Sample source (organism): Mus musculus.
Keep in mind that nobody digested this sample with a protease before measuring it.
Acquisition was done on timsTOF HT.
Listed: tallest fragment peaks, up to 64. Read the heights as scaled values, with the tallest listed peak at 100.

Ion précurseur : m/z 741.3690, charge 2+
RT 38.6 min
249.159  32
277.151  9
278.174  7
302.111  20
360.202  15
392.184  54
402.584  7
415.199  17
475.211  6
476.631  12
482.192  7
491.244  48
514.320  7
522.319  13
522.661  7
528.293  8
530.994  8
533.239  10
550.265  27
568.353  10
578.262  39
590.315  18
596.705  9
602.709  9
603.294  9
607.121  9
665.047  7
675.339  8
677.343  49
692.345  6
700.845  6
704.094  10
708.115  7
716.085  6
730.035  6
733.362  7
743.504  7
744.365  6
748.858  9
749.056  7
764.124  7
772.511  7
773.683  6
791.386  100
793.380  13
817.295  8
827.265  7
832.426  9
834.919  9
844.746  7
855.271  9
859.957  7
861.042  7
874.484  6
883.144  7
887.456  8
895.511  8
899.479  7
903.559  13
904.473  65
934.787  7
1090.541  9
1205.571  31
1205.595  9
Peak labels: 249.159 -> a2, 277.151 -> b2, 360.202 -> y3, 392.184 -> b3, 415.199 -> int IDW, 491.244 -> y4, 550.265 -> a4, 578.262 -> b4, 590.315 -> y5, 603.294 -> y10++, 675.339 -> b11++, 677.343 -> y6, 791.386 -> y7, 887.456 -> y8-NH3, 904.473 -> y8, 1090.541 -> y9, 1205.571 -> y10
Proposed peptide: YIDWINSVMARN
Chance of being right: 99%
Calculated mass: 1480.7133 Da
Explained intensity: 59%
Backbone bonds with an ion: 9 of 11
Protein match: Chymotrypsin-like elastase family member 2A (Cela2a, P05208)
Order taken from the database: Y1-I2, A10-R11